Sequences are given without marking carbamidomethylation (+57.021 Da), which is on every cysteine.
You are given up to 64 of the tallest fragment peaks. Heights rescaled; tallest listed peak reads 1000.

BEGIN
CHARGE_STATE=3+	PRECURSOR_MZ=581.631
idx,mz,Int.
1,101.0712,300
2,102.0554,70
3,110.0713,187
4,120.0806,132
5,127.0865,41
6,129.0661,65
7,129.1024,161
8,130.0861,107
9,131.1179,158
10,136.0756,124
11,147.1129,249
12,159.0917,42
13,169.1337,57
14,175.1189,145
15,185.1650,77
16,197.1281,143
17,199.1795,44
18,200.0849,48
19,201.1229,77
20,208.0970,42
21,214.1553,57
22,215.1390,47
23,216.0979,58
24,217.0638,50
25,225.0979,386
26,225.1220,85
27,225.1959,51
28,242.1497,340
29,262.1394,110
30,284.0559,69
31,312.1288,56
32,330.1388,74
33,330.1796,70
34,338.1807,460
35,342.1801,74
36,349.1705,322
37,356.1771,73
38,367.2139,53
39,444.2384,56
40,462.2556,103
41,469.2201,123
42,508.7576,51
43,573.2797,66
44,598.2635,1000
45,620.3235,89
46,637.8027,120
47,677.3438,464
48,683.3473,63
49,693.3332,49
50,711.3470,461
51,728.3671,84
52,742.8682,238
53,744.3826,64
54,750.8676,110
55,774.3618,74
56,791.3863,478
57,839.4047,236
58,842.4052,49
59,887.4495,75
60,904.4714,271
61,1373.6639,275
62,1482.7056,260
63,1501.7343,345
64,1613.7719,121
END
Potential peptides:
1. SHLMEIQLNGGTISDK	high
Modifications: none | Bonds covered: 13 of 15 | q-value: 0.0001 | Organism: Danio rerio | Residues the ladder does not order: S1-H2, G11-T12
Peak labels: 147.1129 = y1 +K, 262.1394 = y2 +D, 349.1705 = y3 +S, 462.2556 = y4 +I, 620.3235 = y6 +GT, 677.3438 = y7 +G, 791.3863 = y8 +N, 904.4714 = y9 +L, 225.0979 = b2 +SH, 338.1807 = b3 +L, 469.2201 = b4 +M, 598.2635 = b5 +E, 711.3470 = b6 +I, 356.1771 = b6++, 839.4047 = b7 +Q, 129.1024 = y1-H2O, 130.0861 = y1-NH3, 774.3618 = y8-NH3, 887.4495 = y9-NH3, 693.3332 = b6-H2O, 683.3473 = a6, 197.1281 = int(TI-H2O), 201.1229 = int(IS), 214.1553 = int(IQ-CO), 215.1390 = int(TI), 216.0979 = int(GGT), 242.1497 = int(IQ), 330.1388 = int(NGGT), 101.0712 = immonium Q, 102.0554 = immonium E, 110.0713 = immonium H

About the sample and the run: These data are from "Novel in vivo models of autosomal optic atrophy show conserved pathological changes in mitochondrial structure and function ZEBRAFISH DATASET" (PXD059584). In terms of species, the sample is from Danio rerio. Sample details: material: larval heads. Digested with trypsin. What were the spectra measured on? Q Exactive. Processing: isotope clusters collapsed and converted to charge 1; other peaks left as measured.